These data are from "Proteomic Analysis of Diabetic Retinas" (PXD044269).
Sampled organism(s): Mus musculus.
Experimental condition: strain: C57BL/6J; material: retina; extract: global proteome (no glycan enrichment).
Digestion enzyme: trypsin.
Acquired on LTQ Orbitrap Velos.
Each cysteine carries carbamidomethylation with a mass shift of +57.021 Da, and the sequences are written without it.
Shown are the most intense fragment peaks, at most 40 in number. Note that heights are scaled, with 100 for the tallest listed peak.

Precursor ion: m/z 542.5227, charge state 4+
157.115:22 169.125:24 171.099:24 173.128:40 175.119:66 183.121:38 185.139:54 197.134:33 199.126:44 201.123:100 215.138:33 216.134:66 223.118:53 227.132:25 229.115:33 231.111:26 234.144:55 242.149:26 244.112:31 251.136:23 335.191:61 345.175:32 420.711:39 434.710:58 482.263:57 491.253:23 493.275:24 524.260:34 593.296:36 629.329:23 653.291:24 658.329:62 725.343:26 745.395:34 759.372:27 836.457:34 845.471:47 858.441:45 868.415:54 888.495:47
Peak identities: 234.144 (y2 +SK); 335.191 (y3 +T); 482.263 (y4 +F); 725.343 (y6 +DQ); 216.134 (b2 +SK); 345.175 (b3 +E); 868.415 (b8); 434.710 (b8++); 491.253 (b9++ +I); 593.296 (y5-NH3)
Assignment: SKEIESGHIFTVNDQFTSK (90%)
Modified residues: none
Formula: C95H147N25O33
Monoisotopic mass: 2166.0593 Da
Share of listed intensity explained: 29%
Backbone bonds with an ion: 8 of 18
Observed mass: 2166.062 Da